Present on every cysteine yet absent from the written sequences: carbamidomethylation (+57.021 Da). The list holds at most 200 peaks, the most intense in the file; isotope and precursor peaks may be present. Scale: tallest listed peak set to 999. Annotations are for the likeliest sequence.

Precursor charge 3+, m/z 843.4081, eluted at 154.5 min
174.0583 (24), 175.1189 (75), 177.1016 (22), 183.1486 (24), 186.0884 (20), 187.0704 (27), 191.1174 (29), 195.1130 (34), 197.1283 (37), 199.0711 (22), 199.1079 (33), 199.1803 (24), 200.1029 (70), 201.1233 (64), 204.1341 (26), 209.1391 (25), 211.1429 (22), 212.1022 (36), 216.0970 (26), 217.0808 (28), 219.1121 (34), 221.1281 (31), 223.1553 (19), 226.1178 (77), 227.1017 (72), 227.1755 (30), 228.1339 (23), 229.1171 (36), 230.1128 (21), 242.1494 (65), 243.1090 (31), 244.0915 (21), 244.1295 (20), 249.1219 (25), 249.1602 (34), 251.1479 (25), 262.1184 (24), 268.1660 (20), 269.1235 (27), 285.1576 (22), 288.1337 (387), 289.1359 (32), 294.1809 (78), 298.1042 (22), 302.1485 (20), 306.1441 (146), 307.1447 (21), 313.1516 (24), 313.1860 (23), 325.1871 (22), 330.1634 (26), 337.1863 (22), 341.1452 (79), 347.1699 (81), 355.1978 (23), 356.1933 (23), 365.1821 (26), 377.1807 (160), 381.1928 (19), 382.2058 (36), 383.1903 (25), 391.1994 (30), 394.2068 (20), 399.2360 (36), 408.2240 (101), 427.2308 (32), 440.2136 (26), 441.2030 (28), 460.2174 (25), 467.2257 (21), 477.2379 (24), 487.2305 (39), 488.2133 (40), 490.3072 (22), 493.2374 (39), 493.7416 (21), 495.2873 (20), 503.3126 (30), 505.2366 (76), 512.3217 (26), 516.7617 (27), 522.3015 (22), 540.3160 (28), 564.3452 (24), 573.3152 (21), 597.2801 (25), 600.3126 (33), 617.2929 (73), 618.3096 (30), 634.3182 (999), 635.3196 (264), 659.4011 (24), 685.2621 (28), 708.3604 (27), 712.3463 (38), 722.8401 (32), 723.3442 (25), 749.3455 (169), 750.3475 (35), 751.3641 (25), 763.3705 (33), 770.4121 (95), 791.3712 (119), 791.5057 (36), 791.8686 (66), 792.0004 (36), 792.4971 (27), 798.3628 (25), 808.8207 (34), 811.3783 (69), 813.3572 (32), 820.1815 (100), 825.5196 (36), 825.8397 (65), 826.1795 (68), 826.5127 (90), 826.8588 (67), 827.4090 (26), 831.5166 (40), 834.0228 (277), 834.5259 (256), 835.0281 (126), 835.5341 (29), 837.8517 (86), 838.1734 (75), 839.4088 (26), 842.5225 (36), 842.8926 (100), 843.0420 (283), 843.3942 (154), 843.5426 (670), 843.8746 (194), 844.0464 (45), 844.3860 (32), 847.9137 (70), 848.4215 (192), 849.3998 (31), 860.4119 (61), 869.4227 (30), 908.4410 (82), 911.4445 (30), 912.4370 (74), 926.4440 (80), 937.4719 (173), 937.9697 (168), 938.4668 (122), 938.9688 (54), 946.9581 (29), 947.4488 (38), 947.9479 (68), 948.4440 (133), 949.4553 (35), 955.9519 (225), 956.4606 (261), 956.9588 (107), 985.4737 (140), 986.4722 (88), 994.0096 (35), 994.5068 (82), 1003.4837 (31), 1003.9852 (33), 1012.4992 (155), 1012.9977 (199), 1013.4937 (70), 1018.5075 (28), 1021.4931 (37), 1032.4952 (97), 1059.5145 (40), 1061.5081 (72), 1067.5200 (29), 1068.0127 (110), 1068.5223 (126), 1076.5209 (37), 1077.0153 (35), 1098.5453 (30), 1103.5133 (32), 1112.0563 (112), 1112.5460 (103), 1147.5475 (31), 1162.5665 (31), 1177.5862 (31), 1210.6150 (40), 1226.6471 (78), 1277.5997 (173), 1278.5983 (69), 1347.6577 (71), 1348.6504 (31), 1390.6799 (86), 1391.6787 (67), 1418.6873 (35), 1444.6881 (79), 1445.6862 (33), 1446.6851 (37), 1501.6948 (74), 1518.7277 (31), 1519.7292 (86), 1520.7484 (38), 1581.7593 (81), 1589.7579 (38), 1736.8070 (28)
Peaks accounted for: 294.1809 is y2 +FK, 408.2240 is y3 +N, 634.3182 is y5 +PE, 749.3455 is y6 +D, 848.4215 is y7 +V, 985.4737 is y8 +H, 493.2374 is y8^2, 1098.5453 is y9 +L, 1226.6471 is y10 +K, 1501.6948 is y12 +CD, 751.3641 is y12^2, 1076.5209 is y18^2, 1112.0563 is y19^2 +A, 306.1441 is b3 +GTF, 377.1807 is b4 +A, 947.9479 is b17^2, 391.1994 is y3-17, 617.2929 is y5-17, 811.3783 is y13-17^2, 1032.4952 is y17-17^2, 1067.5200 is y18-18^2, 1068.0127 is y18-17^2, 288.1337 is b3-18, 763.3705 is b14-18^2, 191.1174 is int. FA-28, 199.0711 is int. SE-18, 199.1079 is int. PE-28, 201.1233 is int. LS, 216.0970 is int. EN-28, 217.0808 is int. SE, 219.1121 is int. FA, 221.1281 is int. TF-28, 223.1553 is int. LH-28, 227.1017 is int. PE, 244.0915 is int. EN, 244.1295 is int. DK, 249.1219 is int. TF, 251.1479 is int. LH, 262.1184 is int. NF, 330.1634 is int. LSE, 341.1452 is int. PEN, 467.2257 is int. SELH, 488.2133 is int. PENF, 289.1359 is b3-18 iso1, 307.1447 is b3 iso1, 493.7416 is y8^2 iso1, 635.3196 is y5 iso1, 750.3475 is y6 iso1, 948.4440 is b17^2 iso1, 986.4722 is y8 iso1, 1068.5223 is y18-17^2 iso1, 1077.0153 is y18^2 iso1
First choice: GTFAALSELHCDKLHVDPENFK
Match probability: 90%
Alternative assignments: -
Modified residues: only the fixed ones | Formula: C112H170N30O35S | Monoisotopic mass: 2527.2166 Da | Precursor error: -5.6 ppm | Matched intensity: 34% | Bond coverage: 11 of 21 | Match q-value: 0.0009 | Protein's organism: Bos taurus | Observed mass: 2527.202 Da
Probable second peptide in the scan: AAGGGLILPGSLTASLECVKEETPR [z=3] - 175.1189 is y1, 200.1029 is b3, 427.2308 is b6, 540.3160 is b7, 1347.6577 is y11, 1418.6873 is y12, 1519.7292 is y13

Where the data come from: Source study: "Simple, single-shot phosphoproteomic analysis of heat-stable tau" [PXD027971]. Species in the dataset: Macaca mulatta and Rattus norvegicus. Heat-stable (boiled, high salt, beta-mercaptoethanol) brain lysate; DTT or TCEP reduction, iodoacetamide alkylation, trypsin digestion, C18 desalting; total or TiO2-enriched phosphopeptides; nanoAcquity C18 140 min gradient, Q Exactive Plus, top-20 DDA HCD. Recorded for this sample: material: dorsolateral prefrontal cortex; time: 19.5 years of age; age group: aged, low tau phosphorylation; extract: heat-stable fraction, total lysate (unenriched). Proteins were cut into peptides with trypsin.